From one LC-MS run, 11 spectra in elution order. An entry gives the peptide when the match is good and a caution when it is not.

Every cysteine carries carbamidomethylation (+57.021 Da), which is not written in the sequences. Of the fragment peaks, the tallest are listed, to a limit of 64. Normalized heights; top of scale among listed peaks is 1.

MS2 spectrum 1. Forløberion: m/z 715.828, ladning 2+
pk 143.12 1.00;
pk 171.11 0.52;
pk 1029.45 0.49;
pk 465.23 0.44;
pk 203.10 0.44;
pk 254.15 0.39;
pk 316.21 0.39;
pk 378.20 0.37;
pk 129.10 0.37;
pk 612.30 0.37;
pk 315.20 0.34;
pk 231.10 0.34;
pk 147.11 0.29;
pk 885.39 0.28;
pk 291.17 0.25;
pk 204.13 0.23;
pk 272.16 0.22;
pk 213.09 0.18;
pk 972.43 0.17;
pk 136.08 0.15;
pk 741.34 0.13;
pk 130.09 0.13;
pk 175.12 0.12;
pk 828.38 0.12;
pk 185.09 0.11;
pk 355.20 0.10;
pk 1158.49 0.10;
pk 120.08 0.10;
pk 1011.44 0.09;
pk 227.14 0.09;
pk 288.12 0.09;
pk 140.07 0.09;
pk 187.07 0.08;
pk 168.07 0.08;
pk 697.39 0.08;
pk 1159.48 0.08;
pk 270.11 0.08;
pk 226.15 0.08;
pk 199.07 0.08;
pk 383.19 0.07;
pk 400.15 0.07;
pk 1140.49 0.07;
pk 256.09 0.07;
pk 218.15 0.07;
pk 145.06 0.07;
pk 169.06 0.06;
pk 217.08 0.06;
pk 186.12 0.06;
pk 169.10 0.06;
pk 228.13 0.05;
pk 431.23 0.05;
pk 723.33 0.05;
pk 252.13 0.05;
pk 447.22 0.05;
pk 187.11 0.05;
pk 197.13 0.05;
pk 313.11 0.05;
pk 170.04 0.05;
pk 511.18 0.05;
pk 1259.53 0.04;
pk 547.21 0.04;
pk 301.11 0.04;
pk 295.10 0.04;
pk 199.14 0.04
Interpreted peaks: 120.08 -> imm(F) | 129.10 -> y1-H2O | 130.09 -> y1-NH3 | 143.12 -> a2 | 145.06 -> int(GS) | 147.11 -> y1 | 169.06 -> int(EG-H2O) | 171.11 -> b2 | 186.12 -> y2-H2O | 187.07 -> int(EG) | 187.11 -> y2-NH3 | 199.07 -> int(SE-H2O) | 203.10 -> int(TE-CO) | 204.13 -> y2 | 213.09 -> int(TE-H2O) | 217.08 -> int(SE) | 231.10 -> int(TE) | 254.15 -> b3-H2O | 270.11 -> int(TEG-H2O) | 272.16 -> b3 | 288.12 -> int(TEG) | 291.17 -> y3 | 378.20 -> y4 | 383.19 -> b4-H2O | 447.22 -> y5-H2O | 465.23 -> y5 | 612.30 -> y6 | 723.33 -> y7-H2O | 741.34 -> y7 | 828.38 -> y8 | 885.39 -> y9 | 972.43 -> y10 | 1011.44 -> y11-H2O | 1029.45 -> y11 | 1140.49 -> y12-H2O | 1158.49 -> y12 | 1259.53 -> y13
Top hit: GLTEGSGSEFSSSGK selected as M+1
Est. probability: 0.99
Competing matches: n/a
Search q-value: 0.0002

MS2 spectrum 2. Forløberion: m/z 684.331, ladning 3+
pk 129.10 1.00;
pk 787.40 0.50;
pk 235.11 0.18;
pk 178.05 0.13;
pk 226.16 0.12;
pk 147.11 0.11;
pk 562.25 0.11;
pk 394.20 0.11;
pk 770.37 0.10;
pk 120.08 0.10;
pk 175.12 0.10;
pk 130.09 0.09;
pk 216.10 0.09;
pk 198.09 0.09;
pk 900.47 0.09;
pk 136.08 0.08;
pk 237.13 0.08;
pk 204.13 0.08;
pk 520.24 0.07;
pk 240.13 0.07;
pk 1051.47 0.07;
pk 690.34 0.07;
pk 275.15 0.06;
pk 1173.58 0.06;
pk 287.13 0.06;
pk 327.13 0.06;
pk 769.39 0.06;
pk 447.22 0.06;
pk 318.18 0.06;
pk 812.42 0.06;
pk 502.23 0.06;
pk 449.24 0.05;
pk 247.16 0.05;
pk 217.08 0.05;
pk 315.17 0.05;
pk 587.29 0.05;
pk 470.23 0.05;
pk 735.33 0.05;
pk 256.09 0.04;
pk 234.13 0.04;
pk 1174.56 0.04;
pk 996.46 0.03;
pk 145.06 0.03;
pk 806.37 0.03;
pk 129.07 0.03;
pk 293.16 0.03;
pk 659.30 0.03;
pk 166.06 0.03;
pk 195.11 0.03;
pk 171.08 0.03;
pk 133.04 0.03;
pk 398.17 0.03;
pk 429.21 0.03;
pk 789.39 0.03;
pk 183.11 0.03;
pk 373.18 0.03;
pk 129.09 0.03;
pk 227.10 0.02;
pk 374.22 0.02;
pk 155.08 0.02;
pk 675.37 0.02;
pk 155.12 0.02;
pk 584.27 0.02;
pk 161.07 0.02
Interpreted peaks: 120.08 -> imm(F) | 129.07 -> int(GA) | 129.10 -> y1-H2O | 130.09 -> y1-NH3 | 145.06 -> int(SG) | 147.11 -> y1 | 198.09 -> int(ASG-H2O) | 204.13 -> y2 | 216.10 -> int(ASG) | 217.08 -> int(SE) | 226.16 -> int(PK) | 235.11 -> a2 | 287.13 -> b5-H2O^2 | 318.18 -> y3 | 394.20 -> y7^2 | 429.21 -> y4-H2O | 447.22 -> y4 | 470.23 -> int(PKDE) | 502.23 -> b4-H2O | 520.24 -> b4 | 562.25 -> y5 | 584.27 -> int(PKDEN) | 587.29 -> y11^2 | 690.34 -> y6 | 735.33 -> b7 | 769.39 -> y7-H2O | 770.37 -> y7-NH3 | 787.40 -> y7 | 806.37 -> b8 | 900.47 -> y8 | 1173.58 -> y11
Top hit: DFKEASGAAGSELPKDENGK selected as M+1
Est. probability: 0.99
Competing matches: n/a
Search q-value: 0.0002

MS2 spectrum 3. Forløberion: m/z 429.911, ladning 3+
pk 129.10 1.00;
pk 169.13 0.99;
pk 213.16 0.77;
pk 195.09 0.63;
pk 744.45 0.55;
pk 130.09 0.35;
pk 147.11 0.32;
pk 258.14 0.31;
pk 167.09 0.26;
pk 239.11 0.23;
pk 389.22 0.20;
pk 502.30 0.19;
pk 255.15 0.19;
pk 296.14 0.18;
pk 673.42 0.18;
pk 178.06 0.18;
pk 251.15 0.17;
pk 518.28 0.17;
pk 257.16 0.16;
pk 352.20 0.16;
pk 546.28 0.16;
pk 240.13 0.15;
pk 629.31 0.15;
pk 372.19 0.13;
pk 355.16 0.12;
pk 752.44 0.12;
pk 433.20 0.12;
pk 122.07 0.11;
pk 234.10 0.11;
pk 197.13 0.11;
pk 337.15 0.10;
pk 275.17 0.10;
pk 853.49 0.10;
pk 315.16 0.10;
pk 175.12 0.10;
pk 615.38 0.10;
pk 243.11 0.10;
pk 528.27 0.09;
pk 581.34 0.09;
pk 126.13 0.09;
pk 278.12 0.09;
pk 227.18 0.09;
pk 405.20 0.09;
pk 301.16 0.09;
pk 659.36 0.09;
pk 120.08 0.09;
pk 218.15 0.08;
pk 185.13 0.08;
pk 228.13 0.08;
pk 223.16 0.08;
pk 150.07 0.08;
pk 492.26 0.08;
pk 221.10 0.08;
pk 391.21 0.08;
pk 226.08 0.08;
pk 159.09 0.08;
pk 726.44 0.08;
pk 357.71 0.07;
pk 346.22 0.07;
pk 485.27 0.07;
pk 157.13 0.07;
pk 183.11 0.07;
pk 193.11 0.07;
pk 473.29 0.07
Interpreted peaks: 129.10 -> y1-H2O | 130.09 -> y1-NH3 | 147.11 -> y1 | 213.16 -> a2 | 257.16 -> y2-H2O | 258.14 -> y2-NH3 | 275.17 -> y2 | 278.12 -> int(GHT-H2O) | 296.14 -> int(GHT) | 352.20 -> int(THL) | 372.19 -> y3-NH3 | 389.22 -> y3 | 433.20 -> int(GHTH) | 485.27 -> y4-NH3 | 502.30 -> y4 | 518.28 -> b5-H2O | 615.38 -> y5 | 752.44 -> y6 | 853.49 -> y7
Top hit: (+26)-TLGHTHLLNQK
Est. probability: 0.70
Competing matches: n/a

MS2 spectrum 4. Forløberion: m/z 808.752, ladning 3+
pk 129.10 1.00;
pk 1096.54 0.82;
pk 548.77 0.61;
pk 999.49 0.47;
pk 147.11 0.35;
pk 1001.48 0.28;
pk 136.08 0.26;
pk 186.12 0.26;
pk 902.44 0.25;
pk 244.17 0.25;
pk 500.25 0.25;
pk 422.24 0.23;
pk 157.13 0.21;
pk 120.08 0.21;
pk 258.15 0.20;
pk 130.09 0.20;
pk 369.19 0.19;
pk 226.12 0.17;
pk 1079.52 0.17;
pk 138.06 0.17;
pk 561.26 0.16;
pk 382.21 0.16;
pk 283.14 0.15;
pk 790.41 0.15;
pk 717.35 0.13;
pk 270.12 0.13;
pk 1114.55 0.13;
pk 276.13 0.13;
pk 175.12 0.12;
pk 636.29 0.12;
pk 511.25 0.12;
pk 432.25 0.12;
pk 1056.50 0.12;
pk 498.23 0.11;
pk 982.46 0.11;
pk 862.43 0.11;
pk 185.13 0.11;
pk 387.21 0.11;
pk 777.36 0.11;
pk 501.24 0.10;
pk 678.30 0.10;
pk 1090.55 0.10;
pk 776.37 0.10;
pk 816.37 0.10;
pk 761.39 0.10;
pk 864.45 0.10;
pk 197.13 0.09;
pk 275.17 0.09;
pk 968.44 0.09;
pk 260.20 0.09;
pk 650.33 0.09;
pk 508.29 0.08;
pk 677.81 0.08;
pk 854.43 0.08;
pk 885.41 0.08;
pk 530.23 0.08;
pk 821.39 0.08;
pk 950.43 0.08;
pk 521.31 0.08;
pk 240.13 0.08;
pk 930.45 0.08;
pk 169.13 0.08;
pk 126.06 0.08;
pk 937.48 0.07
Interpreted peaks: 129.10 -> y1-H2O | 130.09 -> y1-NH3 | 147.11 -> y1 | 186.12 -> b2 | 226.12 -> b5-NH3^2 | 258.15 -> y2-H2O | 283.14 -> int(PQG) | 382.21 -> int(PQGV) | 500.25 -> y10^2 | 501.24 -> b10^2 | 511.25 -> int(PQGVE) | 548.77 -> y11^2 | 561.26 -> y5 | 717.35 -> y7 | 854.43 -> b9 | 885.41 -> y9-NH3 | 902.44 -> y9 | 937.48 -> b10-CH4SO | 982.46 -> y10-NH3 | 999.49 -> y10 | 1001.48 -> b10 | 1079.52 -> y11-NH3 | 1096.54 -> y11 | 1114.55 -> b11
Top hit: GKPQGVETGM(ox)LVLPPGQGVNGNEK selected as M+2
Est. probability: 0.90
Competing matches: n/a
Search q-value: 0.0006

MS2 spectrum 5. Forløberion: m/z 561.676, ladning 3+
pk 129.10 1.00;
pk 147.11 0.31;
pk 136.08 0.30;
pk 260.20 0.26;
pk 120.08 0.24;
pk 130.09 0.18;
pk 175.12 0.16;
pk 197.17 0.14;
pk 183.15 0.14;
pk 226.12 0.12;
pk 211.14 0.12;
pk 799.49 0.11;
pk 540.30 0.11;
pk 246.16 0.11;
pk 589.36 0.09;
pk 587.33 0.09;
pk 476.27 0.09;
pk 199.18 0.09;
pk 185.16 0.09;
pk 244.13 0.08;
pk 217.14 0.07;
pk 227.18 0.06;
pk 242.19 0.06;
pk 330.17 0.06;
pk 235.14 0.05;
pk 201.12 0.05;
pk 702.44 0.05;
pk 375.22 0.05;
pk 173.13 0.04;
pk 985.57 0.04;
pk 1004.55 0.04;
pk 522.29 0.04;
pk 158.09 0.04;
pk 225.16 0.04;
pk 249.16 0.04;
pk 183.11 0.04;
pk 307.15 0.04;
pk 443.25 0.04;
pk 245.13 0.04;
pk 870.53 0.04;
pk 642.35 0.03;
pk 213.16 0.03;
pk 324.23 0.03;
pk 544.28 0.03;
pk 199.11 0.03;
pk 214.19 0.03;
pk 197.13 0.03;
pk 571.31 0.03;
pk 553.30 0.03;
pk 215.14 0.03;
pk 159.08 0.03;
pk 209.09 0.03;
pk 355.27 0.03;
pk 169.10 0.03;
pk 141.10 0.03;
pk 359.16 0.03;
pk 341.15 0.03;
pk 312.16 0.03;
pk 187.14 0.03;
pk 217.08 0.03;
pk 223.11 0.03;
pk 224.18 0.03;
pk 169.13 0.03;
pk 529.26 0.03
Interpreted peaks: 129.10 -> y1-H2O | 130.09 -> y1-NH3 | 147.11 -> y1 | 169.13 -> b3-H2O^2 | 214.19 -> a2 | 224.18 -> b2-H2O | 225.16 -> b2-NH3 | 242.19 -> b2 | 260.20 -> y2 | 312.16 -> int(ITD-H2O) | 324.23 -> int(PLI) | 330.17 -> int(ITD) | 355.27 -> b3 | 359.16 -> int(DKD) | 375.22 -> y3 | 443.25 -> y12^3 | 476.27 -> y4 | 540.30 -> int(PLITD) | 589.36 -> y5 | 702.44 -> y6 | 799.49 -> y7 | 870.53 -> y8 | 985.57 -> y9
Top hit: KIIVDKDAPLITDIK selected as M+1
Est. probability: 0.99
Competing matches: n/a
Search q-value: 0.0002

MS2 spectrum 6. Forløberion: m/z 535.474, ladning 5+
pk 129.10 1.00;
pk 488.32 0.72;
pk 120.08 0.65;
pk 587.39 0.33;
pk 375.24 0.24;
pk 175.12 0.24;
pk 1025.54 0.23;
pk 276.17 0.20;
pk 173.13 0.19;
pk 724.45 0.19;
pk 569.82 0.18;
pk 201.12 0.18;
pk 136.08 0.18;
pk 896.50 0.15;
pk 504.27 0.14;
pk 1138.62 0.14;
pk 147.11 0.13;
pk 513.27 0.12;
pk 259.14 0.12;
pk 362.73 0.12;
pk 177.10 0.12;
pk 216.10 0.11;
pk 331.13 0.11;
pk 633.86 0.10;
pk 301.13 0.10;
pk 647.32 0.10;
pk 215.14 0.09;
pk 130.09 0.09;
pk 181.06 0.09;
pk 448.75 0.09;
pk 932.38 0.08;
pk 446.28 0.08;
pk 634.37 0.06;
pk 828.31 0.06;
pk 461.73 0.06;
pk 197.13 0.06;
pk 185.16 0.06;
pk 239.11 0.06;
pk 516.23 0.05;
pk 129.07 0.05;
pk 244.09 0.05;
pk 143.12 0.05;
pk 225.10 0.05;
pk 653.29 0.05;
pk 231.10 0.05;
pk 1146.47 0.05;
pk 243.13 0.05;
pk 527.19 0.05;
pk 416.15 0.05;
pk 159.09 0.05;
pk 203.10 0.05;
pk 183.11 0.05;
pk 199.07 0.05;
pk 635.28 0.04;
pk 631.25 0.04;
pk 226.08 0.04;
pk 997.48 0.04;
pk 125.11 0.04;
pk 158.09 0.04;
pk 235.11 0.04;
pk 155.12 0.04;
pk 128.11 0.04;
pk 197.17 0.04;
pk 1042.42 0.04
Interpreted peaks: 120.08 -> imm(F) | 136.08 -> imm(Y) | 158.09 -> y1-NH3 | 173.13 -> a2 | 175.12 -> y1 | 183.11 -> b2-H2O | 201.12 -> b2 | 203.10 -> int(TE-CO) | 215.14 -> int(IE-CO) | 216.10 -> int(SQ) | 231.10 -> int(TE) | 239.11 -> int(HT) | 243.13 -> int(IE) | 244.09 -> int(QD) | 259.14 -> y2-NH3 | 276.17 -> y2 | 301.13 -> int(YH) | 331.13 -> int(SQD) | 362.73 -> y6^2 | 375.24 -> y3 | 416.15 -> int(DYH) | 448.75 -> y8^2 | 488.32 -> y4 | 504.27 -> y9-H2O^2 | 513.27 -> y9^2 | 569.82 -> y10^2 | 587.39 -> y5 | 633.86 -> y11^2 | 724.45 -> y6 | 896.50 -> y8 | 1025.54 -> y9 | 1138.62 -> y10
Top hit: LSQDYHTEAVDFKIEGDHVLVTR selected as M+1
Est. probability: 0.99
Competing matches: n/a
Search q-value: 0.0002

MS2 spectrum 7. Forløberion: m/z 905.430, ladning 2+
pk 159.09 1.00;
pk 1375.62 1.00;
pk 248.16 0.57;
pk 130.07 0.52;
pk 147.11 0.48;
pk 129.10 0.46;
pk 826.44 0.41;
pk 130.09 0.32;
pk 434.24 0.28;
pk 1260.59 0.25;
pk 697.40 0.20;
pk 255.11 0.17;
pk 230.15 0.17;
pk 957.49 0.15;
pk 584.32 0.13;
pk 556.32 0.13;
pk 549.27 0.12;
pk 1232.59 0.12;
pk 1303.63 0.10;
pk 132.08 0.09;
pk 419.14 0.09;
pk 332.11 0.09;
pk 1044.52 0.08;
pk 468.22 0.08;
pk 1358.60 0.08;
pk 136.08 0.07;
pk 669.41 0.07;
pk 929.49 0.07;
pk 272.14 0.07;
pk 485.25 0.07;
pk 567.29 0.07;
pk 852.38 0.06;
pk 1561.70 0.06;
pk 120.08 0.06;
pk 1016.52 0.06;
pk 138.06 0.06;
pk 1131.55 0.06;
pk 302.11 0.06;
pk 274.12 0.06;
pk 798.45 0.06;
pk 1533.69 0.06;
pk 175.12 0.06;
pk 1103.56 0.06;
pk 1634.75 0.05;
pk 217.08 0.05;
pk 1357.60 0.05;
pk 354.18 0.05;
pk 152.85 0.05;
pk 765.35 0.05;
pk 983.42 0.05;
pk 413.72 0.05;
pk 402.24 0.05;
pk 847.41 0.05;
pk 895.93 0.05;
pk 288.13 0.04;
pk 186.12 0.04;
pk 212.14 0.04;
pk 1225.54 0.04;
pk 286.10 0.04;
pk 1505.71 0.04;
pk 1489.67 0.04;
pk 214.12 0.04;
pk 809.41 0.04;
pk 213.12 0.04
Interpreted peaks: 129.10 -> y1-H2O | 130.09 -> y1-NH3 | 147.11 -> y1 | 159.09 -> imm(W) | 186.12 -> int(VN-CO) | 214.12 -> int(VN) | 217.08 -> int(SE) | 230.15 -> y2-H2O | 248.16 -> y2 | 255.11 -> b2-NH3 | 272.14 -> b2 | 274.12 -> int(DW-CO) | 288.13 -> int(WT) | 302.11 -> int(DW) | 332.11 -> int(SED) | 354.18 -> b3-NH3 | 413.72 -> b7^2 | 419.14 -> int(SSED) | 434.24 -> y3 | 468.22 -> b4-NH3 | 485.25 -> b4 | 549.27 -> y4 | 556.32 -> a5 | 567.29 -> b5-NH3 | 584.32 -> b5 | 669.41 -> a6 | 697.40 -> b6 | 765.35 -> y6 | 798.45 -> a7 | 809.41 -> b7-NH3 | 826.44 -> b7 | 847.41 -> y14^2 | 852.38 -> y7 | 895.93 -> parent-H2O^2 | 929.49 -> a8 | 957.49 -> b8 | 983.42 -> y8 | 1016.52 -> a9 | 1044.52 -> b9 | 1103.56 -> a10 | 1131.55 -> b10 | 1225.54 -> y10 | 1232.59 -> a11 | 1260.59 -> b11 | 1357.60 -> b12-H2O | 1358.60 -> b12-NH3 | 1375.62 -> b12 | 1561.70 -> b13
Top hit: DRVNVLEMSSEDWTK selected as M+1
Est. probability: 0.99
Competing matches: n/a
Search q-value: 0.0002

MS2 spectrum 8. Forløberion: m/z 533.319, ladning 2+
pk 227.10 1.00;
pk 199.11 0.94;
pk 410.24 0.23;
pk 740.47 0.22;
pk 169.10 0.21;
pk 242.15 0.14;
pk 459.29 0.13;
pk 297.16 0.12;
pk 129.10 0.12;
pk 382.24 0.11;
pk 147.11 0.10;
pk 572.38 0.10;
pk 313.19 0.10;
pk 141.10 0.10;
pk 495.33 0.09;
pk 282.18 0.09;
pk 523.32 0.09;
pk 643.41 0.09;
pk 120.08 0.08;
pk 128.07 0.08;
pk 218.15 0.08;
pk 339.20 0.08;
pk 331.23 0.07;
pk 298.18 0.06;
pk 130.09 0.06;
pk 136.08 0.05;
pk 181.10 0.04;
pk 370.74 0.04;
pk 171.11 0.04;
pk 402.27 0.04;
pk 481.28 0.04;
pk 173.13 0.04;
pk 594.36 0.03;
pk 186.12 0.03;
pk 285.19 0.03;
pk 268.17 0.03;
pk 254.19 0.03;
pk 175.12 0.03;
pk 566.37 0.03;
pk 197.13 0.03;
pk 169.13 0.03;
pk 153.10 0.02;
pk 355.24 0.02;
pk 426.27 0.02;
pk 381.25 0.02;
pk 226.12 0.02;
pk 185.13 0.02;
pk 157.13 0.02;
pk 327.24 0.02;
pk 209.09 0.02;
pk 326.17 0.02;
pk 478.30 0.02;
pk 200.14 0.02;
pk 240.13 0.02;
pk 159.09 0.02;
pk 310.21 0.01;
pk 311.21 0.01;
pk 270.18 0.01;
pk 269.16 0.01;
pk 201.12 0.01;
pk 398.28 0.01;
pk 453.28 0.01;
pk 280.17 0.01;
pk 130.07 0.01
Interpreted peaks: 128.07 -> a1 | 129.10 -> y1-H2O | 130.09 -> y1-NH3 | 141.10 -> int(PA-CO) | 147.11 -> y1 | 157.13 -> int(AI-CO) | 169.10 -> int(PA) | 169.13 -> int(VP-CO) | 171.11 -> int(AV) | 185.13 -> int(AI) | 197.13 -> int(VP) | 199.11 -> a2 | 200.14 -> y2-H2O | 201.12 -> y2-NH3 | 209.09 -> b2-H2O | 218.15 -> y2 | 227.10 -> b2 | 242.15 -> int(AIG) | 268.17 -> int(AVP) | 282.18 -> int(PAI) | 298.18 -> a3 | 313.19 -> int(AIGA) | 326.17 -> b3 | 331.23 -> y3 | 339.20 -> int(AVPA) | 355.24 -> int(IGAL) | 370.74 -> y8^2 | 381.25 -> int(VPAI) | 402.27 -> y4 | 410.24 -> int(PAIGA) | 459.29 -> y5 | 523.32 -> int(PAIGAL) | 572.38 -> y6 | 643.41 -> y7 | 740.47 -> y8
Top hit: (+26)-EAVPAIGALAK
Est. probability: 0.85
Competing matches: n/a
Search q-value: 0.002

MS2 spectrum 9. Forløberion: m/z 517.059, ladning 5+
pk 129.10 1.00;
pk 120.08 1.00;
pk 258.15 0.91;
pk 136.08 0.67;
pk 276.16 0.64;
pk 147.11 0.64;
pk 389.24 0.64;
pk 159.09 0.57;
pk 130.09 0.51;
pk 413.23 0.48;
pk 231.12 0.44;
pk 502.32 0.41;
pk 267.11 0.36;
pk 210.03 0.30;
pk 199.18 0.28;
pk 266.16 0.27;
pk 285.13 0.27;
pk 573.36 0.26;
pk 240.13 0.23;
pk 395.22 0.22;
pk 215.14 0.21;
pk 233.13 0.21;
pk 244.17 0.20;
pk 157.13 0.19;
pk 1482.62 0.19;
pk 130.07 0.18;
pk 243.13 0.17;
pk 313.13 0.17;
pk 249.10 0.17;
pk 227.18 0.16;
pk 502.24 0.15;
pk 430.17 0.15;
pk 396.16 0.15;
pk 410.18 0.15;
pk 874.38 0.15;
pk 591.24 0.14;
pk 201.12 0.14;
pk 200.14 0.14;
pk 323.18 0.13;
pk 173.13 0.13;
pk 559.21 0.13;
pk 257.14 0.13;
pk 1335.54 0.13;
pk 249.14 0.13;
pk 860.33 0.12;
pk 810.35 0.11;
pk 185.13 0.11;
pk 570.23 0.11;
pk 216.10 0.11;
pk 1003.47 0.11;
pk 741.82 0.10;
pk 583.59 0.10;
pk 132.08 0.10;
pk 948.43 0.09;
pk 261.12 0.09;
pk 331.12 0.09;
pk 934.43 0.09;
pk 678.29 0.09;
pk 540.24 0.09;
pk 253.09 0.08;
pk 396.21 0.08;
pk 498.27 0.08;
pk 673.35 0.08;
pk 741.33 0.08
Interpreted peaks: 120.08 -> imm(F) | 129.10 -> y1-H2O | 130.09 -> y1-NH3 | 136.08 -> imm(Y) | 147.11 -> y1 | 157.13 -> int(IA-CO) | 159.09 -> imm(W) | 185.13 -> int(IA) | 199.18 -> int(LI-CO) | 215.14 -> int(IE-CO) | 216.10 -> int(SQ) | 227.18 -> int(LI) | 233.13 -> int(PY-CO) | 243.13 -> int(IE) | 249.10 -> int(EH-H2O) | 249.14 -> b2-NH3 | 257.14 -> int(HF-CO) | 258.15 -> y2-H2O | 261.12 -> int(PY) | 266.16 -> b2 | 267.11 -> int(EH) | 276.16 -> y2 | 285.13 -> int(HF) | 331.12 -> int(SQD) | 389.24 -> y3 | 395.22 -> b3-H2O | 413.23 -> b3 | 430.17 -> int(QDW) | 502.24 -> b8^2 | 502.32 -> y4 | 540.24 -> b12^3 | 559.21 -> int(YEHE) | 573.36 -> y5 | 591.24 -> int(PYSQD) | 673.35 -> b5 | 741.33 -> b11^2 | 874.38 -> b13^2 | 1003.47 -> b8
Top hit: KHFPYSQDWYEHEFIALIEK selected as M+1
Est. probability: 0.99
Competing matches: n/a
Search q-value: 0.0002

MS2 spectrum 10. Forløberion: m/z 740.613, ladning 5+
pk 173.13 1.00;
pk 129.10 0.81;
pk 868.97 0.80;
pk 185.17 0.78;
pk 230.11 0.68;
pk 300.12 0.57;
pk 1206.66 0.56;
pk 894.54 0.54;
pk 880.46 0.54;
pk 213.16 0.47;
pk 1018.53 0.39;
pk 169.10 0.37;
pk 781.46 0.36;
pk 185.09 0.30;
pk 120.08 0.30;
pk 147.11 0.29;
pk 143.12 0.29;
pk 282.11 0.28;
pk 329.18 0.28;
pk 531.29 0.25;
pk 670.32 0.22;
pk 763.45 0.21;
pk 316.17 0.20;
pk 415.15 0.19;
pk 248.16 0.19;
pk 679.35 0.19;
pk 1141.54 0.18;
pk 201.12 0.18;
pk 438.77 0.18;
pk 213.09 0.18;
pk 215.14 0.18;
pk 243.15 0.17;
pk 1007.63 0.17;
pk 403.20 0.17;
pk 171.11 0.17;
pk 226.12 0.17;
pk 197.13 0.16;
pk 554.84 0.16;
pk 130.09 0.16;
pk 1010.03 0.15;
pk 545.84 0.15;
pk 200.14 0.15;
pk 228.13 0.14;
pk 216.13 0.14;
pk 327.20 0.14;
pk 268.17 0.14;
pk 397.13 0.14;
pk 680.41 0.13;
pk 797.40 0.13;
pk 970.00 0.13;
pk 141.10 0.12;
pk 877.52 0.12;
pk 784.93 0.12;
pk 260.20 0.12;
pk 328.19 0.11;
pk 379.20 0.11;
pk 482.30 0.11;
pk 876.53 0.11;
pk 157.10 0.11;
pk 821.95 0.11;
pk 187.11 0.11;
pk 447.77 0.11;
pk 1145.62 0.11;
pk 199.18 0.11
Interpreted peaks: 120.08 -> imm(F) | 129.10 -> y1-H2O | 130.09 -> y1-NH3 | 141.10 -> int(PA-CO) | 143.12 -> a2 | 147.11 -> y1 | 157.10 -> int(PS-CO) | 169.10 -> int(PA) | 171.11 -> b2 | 185.09 -> int(PS) | 185.17 -> int(VL-CO) | 197.13 -> int(PV) | 200.14 -> int(IN-CO) | 213.09 -> int(DP) | 213.16 -> int(VL) | 215.14 -> int(TL) | 216.13 -> int(SK) | 228.13 -> int(IN) | 230.11 -> int(TQ) | 243.15 -> int(NK) | 248.16 -> y2 | 268.17 -> int(PVA) | 282.11 -> int(DPS-H2O) | 300.12 -> int(DPS) | 316.17 -> int(PAF) | 327.20 -> int(KPT) | 328.19 -> int(LVD) | 329.18 -> int(TQV) | 379.20 -> y3 | 403.20 -> int(PAFS) | 415.15 -> int(DPSD) | 438.77 -> b9-H2O^2 | 447.77 -> b9^2 | 482.30 -> int(PVATL) | 531.29 -> int(PAFSK) | 545.84 -> b11-H2O^2 | 554.84 -> b11^2 | 670.32 -> y6 | 679.35 -> y19^3 | 680.41 -> b7 | 763.45 -> b8-H2O | 781.46 -> b8 | 784.93 -> y14^2 | 868.97 -> y16^2 | 876.53 -> b9-H2O | 877.52 -> b9-NH3 | 880.46 -> y8 | 894.54 -> b9 | 970.00 -> y18^2 | 1007.63 -> b10 | 1010.03 -> y19-NH3^2 | 1018.53 -> y19^2 | 1206.66 -> y11
Top hit: GINKPVATLITQVLVDPSDPAFSKPTKPIGSFMTK selected as M+1
Est. probability: 0.90
Competing matches: n/a
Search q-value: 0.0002

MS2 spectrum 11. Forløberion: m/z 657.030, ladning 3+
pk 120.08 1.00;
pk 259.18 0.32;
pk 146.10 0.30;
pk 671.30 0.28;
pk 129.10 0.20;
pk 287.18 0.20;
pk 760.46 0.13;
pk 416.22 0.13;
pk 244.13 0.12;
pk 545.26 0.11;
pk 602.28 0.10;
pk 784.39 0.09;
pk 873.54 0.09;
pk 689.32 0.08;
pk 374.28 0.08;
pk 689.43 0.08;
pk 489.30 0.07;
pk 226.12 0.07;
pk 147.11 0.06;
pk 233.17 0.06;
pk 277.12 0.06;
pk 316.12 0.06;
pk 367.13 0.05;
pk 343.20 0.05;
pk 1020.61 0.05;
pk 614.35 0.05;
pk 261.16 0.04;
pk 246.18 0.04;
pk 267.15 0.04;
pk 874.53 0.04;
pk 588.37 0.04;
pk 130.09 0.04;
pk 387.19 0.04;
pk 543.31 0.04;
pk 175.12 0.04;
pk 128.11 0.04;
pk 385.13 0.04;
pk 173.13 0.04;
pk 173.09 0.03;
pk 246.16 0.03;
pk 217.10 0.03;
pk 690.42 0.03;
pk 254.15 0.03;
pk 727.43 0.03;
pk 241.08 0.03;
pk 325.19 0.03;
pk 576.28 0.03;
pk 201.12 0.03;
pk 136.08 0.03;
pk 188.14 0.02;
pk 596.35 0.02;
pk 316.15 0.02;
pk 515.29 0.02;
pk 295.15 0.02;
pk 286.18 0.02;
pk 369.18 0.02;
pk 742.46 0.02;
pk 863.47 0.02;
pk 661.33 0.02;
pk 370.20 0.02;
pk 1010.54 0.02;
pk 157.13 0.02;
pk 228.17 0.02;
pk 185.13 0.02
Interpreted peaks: 120.08 -> imm(F) | 129.10 -> y1-H2O | 130.09 -> y1-NH3 | 147.11 -> y1 | 157.13 -> int(LA-CO) | 173.09 -> int(AT) | 173.13 -> int(SL-CO) | 185.13 -> int(LA) | 201.12 -> int(SL) | 228.17 -> y2-H2O | 233.17 -> int(LF-CO) | 244.13 -> int(DK) | 246.18 -> y2 | 259.18 -> a2 | 261.16 -> int(LF) | 267.15 -> int(FF-CO) | 277.12 -> int(FE) | 286.18 -> y5-NH3^2 | 287.18 -> b2 | 295.15 -> int(FF) | 316.12 -> int(EEG) | 316.15 -> int(TVD) | 343.20 -> int(VDK) | 374.28 -> y3 | 387.19 -> int(EGSL) | 416.22 -> b3 | 489.30 -> y4 | 545.26 -> b4 | 588.37 -> y5 | 602.28 -> b5 | 671.30 -> b6-H2O | 689.32 -> b6 | 689.43 -> y6 | 760.46 -> y7 | 784.39 -> b7-H2O | 873.54 -> y8 | 1020.61 -> y9
Top hit: (+26)-IFEEGSLFFLATVDKVK
Est. probability: 0.90
Competing matches: n/a
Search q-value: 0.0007

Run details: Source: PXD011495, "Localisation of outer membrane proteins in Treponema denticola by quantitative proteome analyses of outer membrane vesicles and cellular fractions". Organism of origin: Treponema denticola ATCC 35405. Sample conditions: strain: ATCC 35405. The digesting enzyme was trypsin. For these measurements the instrument was Q Exactive and fragmentation was done by HCD.